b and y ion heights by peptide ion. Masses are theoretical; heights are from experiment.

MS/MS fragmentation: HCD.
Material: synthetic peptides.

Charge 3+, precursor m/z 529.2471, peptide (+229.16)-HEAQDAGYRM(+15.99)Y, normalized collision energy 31
182.081	4	y1
184.118	5	b1++
248.639	44	b2++
284.158	38	b3++
324.644	3	y4++
348.187	35	b4++
353.155	1	y5++
367.229	45	b1
388.673	3	y6++
405.701	100	b5++
441.219	9	b6++
469.730	5	b7++
485.218	10	y3
496.272	53	b2
567.309	77	b3
629.312	4	b9++
648.281	14	y4
695.367	13	b4
705.302	75	y5
776.340	43	y6
810.394	16	b5
881.431	2	b6
891.367	48	y7
1019.425	8	y8

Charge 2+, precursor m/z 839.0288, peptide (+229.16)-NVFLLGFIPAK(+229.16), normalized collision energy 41
344.213	58	b1
376.276	35	y1
431.273	3	y6++
443.282	50	b2
447.313	7	y2
544.366	100	y3
590.350	63	b3
657.450	12	y4
703.434	42	b4
804.518	3	y5
816.518	17	b5
861.540	10	y6
873.540	31	b6
974.624	5	y7
1020.608	15	b7
1087.708	2	y8
1133.692	4	b8

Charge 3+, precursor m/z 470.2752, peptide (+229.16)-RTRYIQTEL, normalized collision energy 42
132.102	92	y1
193.639	7	b1++
322.214	42	b3++
386.271	11	b1
403.745	38	b4++
460.287	100	b5++
524.317	81	b6++
574.841	16	b7++
639.362	11	b8++